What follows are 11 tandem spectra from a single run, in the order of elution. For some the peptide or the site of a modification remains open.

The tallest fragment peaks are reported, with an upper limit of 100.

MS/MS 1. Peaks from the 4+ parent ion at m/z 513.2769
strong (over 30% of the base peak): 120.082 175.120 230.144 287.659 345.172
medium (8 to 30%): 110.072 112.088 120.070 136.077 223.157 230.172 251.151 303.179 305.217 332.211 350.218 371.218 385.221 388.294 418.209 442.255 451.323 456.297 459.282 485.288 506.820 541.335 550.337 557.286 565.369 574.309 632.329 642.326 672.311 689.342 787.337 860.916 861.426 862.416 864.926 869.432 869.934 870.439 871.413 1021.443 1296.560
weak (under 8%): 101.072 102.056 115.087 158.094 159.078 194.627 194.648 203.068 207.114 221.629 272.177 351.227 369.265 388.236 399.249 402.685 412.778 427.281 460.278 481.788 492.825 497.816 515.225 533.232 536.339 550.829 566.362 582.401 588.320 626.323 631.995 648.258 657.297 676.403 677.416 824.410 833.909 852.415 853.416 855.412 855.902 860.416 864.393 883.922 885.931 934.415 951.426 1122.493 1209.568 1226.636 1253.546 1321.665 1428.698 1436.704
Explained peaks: 112.088 (Imm-R-NH3); 120.082 (Imm-F); 158.094 (y1-NH3); 175.120 (y1); 194.627 (y3(2+)); 221.629 (y4-NH3(2+)); 230.144 (y4(2+)); 287.659 (y5(2+)); 305.217 (cleaved tag); 345.172 (y6(2+)); 369.265 (b1(2+)); 371.218 (y3-NH3); 402.685 (y7(2+)); 412.778 (b2(2+)); 442.255 (y4-NH3); 456.297 (b3(2+)); 459.282 (y4); 497.816 (b4-H2O(2+)); 506.820 (b4(2+)); 541.335 (b5-H2O(2+)); 550.337 (b5(2+)); 557.286 (y5-NH3); 574.309 (y5); 657.297 (y12(2+)); 672.311 (y6-NH3); 689.342 (y6); 787.337 (y7-NH3); 934.415 (y8-NH3); 951.426 (y8); 1021.443 (y9-NH3); 1122.493 (y10-NH3); 1296.560 (y12-NH3)
First choice: (+304.21)-K(+304.21)SSTSFDDDAGRR
Probability: 99%

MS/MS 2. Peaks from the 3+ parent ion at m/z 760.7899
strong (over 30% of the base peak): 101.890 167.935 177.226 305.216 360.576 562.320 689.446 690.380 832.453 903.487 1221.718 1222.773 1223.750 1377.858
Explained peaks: 305.216 (cleaved tag); 562.320 (b2); 689.446 (y8(2+)); 690.380 (b3); 832.453 (b5); 903.487 (b6); 1377.858 (y8)
First choice: (+304.21)-QEQAAAPGPAATK(+304.21)K(+304.21)
Probability: 90%

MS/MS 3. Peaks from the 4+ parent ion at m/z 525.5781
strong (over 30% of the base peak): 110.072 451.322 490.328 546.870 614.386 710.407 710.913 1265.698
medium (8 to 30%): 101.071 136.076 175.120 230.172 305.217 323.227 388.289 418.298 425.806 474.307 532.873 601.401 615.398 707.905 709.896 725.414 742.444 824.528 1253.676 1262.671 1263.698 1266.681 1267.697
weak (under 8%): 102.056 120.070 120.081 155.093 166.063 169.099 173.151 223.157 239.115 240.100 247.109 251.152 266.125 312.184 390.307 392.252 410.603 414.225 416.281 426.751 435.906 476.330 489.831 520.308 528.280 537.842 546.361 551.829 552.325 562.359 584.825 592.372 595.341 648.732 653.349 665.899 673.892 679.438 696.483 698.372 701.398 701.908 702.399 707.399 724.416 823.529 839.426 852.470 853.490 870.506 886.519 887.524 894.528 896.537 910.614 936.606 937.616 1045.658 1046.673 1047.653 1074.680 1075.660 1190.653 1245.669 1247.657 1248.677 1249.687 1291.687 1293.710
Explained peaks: 101.071 (Imm-Q); 102.056 (Imm-E); 110.072 (Imm-H); 136.076 (Imm-Y); 305.217 (cleaved tag); 390.307 (a1); 410.603 (b5(3+)); 418.298 (b1); 425.806 (b2(2+)); 451.322 (y1); 490.328 (b3(2+)); 546.870 (b4(2+)); 614.386 (y2); 615.398 (b5(2+)); 725.414 (y3-NH3); 742.444 (y3); 870.506 (y4); 1249.687 (y7)
First choice: (+304.21)-IK(+304.21)ELHQQYK(+304.21)
Probability: 99%

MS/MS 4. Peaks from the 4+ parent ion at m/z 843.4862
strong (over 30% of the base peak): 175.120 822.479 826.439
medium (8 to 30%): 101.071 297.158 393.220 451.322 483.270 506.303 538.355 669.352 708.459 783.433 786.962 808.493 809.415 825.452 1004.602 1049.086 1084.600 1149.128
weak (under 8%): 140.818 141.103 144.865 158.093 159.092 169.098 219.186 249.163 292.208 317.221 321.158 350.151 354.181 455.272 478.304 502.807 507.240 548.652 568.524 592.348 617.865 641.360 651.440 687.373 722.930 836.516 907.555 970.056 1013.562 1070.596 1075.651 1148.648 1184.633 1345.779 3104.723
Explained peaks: 101.071 (Imm-Q); 297.158 (internal QAP); 317.221 (y3-H2O(2+)); 354.181 (internal PAQG); 451.322 (y1); 502.807 (y7(2+)); 538.355 (y2); 617.865 (b9(2+)); 651.440 (y3); 708.459 (y4); 722.930 (b11(2+)); 786.962 (b12(2+)); 822.479 (b13(2+)); 836.516 (y5); 907.555 (y6); 970.056 (b16(2+)); 1004.602 (y7); 1013.562 (b17(2+)); 1049.086 (b18(2+)); 1075.651 (y8); 1084.600 (b19(2+)); 1148.648 (b20(2+)); 1345.779 (y11)
First choice: (+304.21)-SISQTVTGRPLQAPPTSAAQAPAQGLSK(+304.21)
Probability: 99%

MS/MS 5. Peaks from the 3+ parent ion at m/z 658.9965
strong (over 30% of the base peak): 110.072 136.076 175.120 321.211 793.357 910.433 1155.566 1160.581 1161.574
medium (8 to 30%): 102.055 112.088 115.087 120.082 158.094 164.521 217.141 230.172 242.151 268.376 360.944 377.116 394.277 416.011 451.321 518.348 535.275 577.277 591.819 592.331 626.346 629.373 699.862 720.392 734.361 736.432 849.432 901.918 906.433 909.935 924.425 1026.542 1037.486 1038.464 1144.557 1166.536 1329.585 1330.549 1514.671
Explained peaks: 102.055 (Imm-E); 112.088 (Imm-R-NH3); 136.076 (Imm-Y); 158.094 (y1-NH3); 175.120 (y1); 377.116 (internal SEC(+57.02)); 518.348 (b2); 535.275 (b6(2+)); 577.277 (y4); 591.819 (b7(2+)); 629.373 (b3-NH3); 699.862 (b9(2+)); 793.357 (y6); 906.433 (y7); 1037.486 (y8); 1166.536 (y9); 1329.585 (y10); 1514.671 (y12)
First choice: (+304.21)-RGQYEMLSEC(+57.02)LER
Probability: 99%

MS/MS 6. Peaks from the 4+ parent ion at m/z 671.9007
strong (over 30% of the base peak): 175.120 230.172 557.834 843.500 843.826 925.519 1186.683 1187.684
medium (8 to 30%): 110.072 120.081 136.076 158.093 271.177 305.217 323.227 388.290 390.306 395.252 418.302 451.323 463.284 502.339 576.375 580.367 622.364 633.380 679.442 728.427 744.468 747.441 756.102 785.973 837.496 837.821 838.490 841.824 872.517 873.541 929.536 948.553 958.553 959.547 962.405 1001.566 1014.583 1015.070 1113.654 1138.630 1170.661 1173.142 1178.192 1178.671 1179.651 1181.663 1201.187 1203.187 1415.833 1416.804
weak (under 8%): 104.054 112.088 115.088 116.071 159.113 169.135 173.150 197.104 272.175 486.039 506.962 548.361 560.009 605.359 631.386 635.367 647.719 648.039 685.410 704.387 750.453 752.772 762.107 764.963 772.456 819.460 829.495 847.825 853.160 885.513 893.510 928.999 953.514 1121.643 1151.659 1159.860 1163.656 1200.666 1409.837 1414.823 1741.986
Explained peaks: 110.072 (Imm-H); 112.088 (Imm-R-NH3); 158.093 (y1-NH3); 175.120 (y1); 271.177 (y2-NH3); 305.217 (cleaved tag); 395.252 (b5(2+)); 463.284 (b2); 502.339 (y4); 557.834 (b8(2+)); 576.375 (b3); 631.386 (y5); 647.719 (b13(3+)); 685.410 (b14(3+)); 728.427 (b15(3+)); 744.468 (y6); 762.107 (b16(3+)); 785.973 (y11(2+)); 837.496 (b18(3+)); 872.517 (y8); 948.553 (y14(2+)); 1001.566 (y9); 1138.630 (y10)
First choice: (+304.21)-SALGRPLDK(+304.21)HEGALETLLR
Probability: 99%

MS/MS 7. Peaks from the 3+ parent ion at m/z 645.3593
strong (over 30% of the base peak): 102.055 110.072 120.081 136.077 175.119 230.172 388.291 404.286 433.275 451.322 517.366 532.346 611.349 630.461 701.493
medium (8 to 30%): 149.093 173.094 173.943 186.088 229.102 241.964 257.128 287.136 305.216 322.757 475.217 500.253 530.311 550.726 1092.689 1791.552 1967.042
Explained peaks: 102.055 (Imm-E); 136.077 (Imm-Y); 173.094 (internal AT); 305.216 (cleaved tag); 404.286 (b1); 451.322 (y1); 517.366 (b2); 611.349 (y2); 630.461 (b3); 701.493 (b4)
First choice: (+304.21)-VILATENDYC(+57.02)K(+304.21)
Probability: 99%

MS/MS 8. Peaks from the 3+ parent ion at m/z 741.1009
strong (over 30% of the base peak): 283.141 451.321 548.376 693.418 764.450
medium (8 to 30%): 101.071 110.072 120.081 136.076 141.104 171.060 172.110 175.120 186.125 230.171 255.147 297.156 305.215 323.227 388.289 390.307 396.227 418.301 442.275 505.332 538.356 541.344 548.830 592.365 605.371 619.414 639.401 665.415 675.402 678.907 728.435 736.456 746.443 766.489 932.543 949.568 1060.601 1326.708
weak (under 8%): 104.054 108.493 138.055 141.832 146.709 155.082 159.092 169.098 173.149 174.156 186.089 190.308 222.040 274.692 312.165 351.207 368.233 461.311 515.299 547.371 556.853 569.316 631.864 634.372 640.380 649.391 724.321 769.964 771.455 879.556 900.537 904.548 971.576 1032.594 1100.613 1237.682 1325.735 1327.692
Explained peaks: 101.071 (Imm-Q); 120.081 (Imm-F); 141.104 (internal AP-CO); 155.082 (internal PG); 169.098 (internal AP); 186.089 (internal GQ); 274.692 (y2(2+)); 283.141 (internal QPG); 297.156 (internal PAQ); 305.215 (cleaved tag); 390.307 (a1); 396.227 (internal PGQL); 418.301 (b1); 451.321 (y1); 505.332 (b2); 548.376 (y2); 592.365 (b3); 619.414 (y3); 665.415 (a4); 675.402 (b4-H2O); 693.418 (b4); 736.456 (a5); 746.443 (b5-H2O); 764.450 (b5); 766.489 (y4); 904.548 (a7); 932.543 (b7); 1060.601 (b8)
First choice: (+304.21)-LSSTAPAQPGQLFAPK(+304.21)
Probability: 99%

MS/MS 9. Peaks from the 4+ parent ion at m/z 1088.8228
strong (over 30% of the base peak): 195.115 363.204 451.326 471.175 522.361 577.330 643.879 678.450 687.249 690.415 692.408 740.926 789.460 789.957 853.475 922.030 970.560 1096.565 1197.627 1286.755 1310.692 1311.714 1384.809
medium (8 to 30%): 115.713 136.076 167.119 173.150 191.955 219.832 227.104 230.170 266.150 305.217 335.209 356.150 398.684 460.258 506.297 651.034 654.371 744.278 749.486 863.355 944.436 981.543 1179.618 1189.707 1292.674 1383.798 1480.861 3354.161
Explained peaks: 136.076 (Imm-Y); 167.119 (internal PP-CO); 195.115 (internal PP); 227.104 (internal PE); 266.150 (internal PPA); 305.217 (cleaved tag); 356.150 (internal PEE); 363.204 (internal PPPA); 451.326 (y1); 460.258 (internal PPPAP); 471.175 (internal PEED); 506.297 (b2); 522.361 (y2); 577.330 (b3); 643.879 (y11(2+)); 678.450 (y4); 687.249 (internal PEEDTD); 690.415 (b4); 692.408 (y12(2+)); 740.926 (y13(2+)); 749.486 (y5); 789.460 (y14(2+)); 789.957 (y14(2+) 13C); 853.475 (b5); 922.030 (y17(2+)); 970.560 (y18(2+)); 981.543 (b6); 1096.565 (b7); 1179.618 (b8-H2O); 1189.707 (y10); 1197.627 (b8); 1286.755 (y11); 1292.674 (b9-H2O); 1310.692 (b9); 1383.798 (y12); 1384.809 (y12 13C); 1480.861 (y13)
First choice: (+304.21)-SNALYQDTLPEEDTDGFVIPPPAPPPPPGSAQAGVAK(+304.21)
Probability: 99%

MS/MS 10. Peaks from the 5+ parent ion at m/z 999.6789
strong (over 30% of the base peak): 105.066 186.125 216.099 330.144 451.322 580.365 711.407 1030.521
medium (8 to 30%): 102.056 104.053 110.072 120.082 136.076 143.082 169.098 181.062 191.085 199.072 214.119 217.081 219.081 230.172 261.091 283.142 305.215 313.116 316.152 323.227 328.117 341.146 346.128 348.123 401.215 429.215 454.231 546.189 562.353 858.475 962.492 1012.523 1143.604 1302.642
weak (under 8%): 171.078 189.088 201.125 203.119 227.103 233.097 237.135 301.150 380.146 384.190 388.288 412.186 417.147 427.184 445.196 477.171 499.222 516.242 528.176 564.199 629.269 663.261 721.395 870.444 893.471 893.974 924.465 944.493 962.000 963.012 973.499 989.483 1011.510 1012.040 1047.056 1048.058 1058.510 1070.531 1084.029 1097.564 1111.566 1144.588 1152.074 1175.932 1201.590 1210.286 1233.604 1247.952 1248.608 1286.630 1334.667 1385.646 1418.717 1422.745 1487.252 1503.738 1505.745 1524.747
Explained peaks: 102.056 (Imm-E); 104.053 (Imm-M); 110.072 (Imm-H); 120.082 (Imm-F); 136.076 (Imm-Y); 283.142 (internal NVS-H2O); 301.150 (internal NVS); 305.215 (cleaved tag); 316.152 (internal SEV); 328.117 (internal ESE-H2O); 341.146 (internal PEN); 346.128 (internal ESE); 348.123 (internal SME); 380.146 (internal YDT); 445.196 (internal ESEV); 451.322 (y1); 454.231 (internal PENI); 562.353 (y2-H2O); 580.365 (y2); 711.407 (y3); 858.475 (y4); 973.499 (y5); 1012.523 (y6-H2O); 1030.521 (y6); 1143.604 (y7); 1233.604 (y30(3+)); 1286.630 (y8-NH3); 1503.738 (y10)
First choice: (+304.21)-SQNVSMESEVYDTPENIVHGSGSQLFDHVAEC(+57.02)LGDFMEK(+304.21)
Probability: 60%

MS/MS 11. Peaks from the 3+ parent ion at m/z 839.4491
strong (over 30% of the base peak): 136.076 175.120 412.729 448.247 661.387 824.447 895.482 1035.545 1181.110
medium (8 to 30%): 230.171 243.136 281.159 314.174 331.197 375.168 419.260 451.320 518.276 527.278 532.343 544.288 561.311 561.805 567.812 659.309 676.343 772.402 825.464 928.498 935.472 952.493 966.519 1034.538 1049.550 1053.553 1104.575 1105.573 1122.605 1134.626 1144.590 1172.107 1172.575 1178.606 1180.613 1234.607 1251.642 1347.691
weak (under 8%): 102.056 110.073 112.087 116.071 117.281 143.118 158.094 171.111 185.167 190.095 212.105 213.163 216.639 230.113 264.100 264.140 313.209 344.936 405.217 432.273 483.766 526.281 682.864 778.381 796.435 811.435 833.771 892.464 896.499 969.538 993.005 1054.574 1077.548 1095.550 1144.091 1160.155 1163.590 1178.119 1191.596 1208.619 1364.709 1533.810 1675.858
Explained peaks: 102.056 (Imm-E); 112.087 (Imm-R-NH3); 136.076 (Imm-Y); 143.118 (internal AV-CO); 158.094 (y1-NH3); 171.111 (internal AV); 175.120 (y1); 212.105 (internal AAS-H2O); 216.639 (y3(2+)); 230.113 (internal AAS); 243.136 (internal IE); 281.159 (y4(2+)); 313.209 (y2-H2O); 314.174 (internal LEA); 419.260 (b1); 432.273 (y3); 526.281 (y8(2+)); 532.343 (b2); 544.288 (y4-NH3); 561.311 (y4); 561.805 (y9(2+)); 659.309 (y5-NH3); 661.387 (b3); 676.343 (y5); 682.864 (y11(2+)); 772.402 (y6-NH3); 811.435 (y14(2+)); 824.447 (b4); 833.771 (p-NH3(3+)); 895.482 (b5); 928.498 (y16(2+)); 935.472 (y7-NH3); 952.493 (y7); 966.519 (b6); 993.005 (y17(2+)); 1034.538 (y8-NH3); 1035.545 (b7-H2O); 1049.550 (y18(2+)); 1053.553 (b7); 1104.575 (y9-H2O); 1105.573 (y9-NH3); 1122.605 (y9); 1134.626 (b8-H2O); 1234.607 (y10-NH3); 1251.642 (y10); 1347.691 (y11-NH3); 1364.709 (y11); 1533.810 (y13-NH3); 1675.858 (y15-NH3)
First choice: (+304.21)-NIEYAASVLEAVYIDETRR
Probability: 99%

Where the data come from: Organism: Mus musculus. Conditions of this sample: material: medial prefrontal cortex. Proteins were proteolysed with trypsin. The instrument in this experiment was Orbitrap Fusion Lumos.